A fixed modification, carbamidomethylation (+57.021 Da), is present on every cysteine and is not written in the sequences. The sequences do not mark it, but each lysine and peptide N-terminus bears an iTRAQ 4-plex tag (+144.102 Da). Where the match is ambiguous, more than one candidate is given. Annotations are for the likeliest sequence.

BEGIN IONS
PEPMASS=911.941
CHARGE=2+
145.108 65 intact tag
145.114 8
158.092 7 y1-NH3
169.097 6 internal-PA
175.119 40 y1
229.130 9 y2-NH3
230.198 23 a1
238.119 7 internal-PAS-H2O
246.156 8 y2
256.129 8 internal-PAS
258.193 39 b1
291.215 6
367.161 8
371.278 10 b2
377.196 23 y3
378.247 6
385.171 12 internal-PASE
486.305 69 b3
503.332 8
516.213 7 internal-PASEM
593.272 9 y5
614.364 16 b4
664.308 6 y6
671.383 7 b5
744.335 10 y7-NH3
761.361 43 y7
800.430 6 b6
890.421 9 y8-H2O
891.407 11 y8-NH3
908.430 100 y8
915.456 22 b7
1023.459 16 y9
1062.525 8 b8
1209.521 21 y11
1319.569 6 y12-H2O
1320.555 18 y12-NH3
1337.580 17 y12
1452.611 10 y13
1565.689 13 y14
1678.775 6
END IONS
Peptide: ILDQGEDFPASEMAR
Confidence: very strong
Modifications: only the fixed ones; Formula: C75[13C]3H123N20[15N]O27S; Explained intensity: 94%; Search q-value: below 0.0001; Precursor neutral mass: 1821.867 Da

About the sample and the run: The sample was prepared from Mus musculus. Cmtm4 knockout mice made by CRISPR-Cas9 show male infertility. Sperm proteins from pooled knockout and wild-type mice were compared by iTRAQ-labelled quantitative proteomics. Sample details: material: sperm; itraq mix: Cmtm4 knockout and wild type. Peptides were produced with trypsin as the protease. Spectra were acquired on Q Exactive.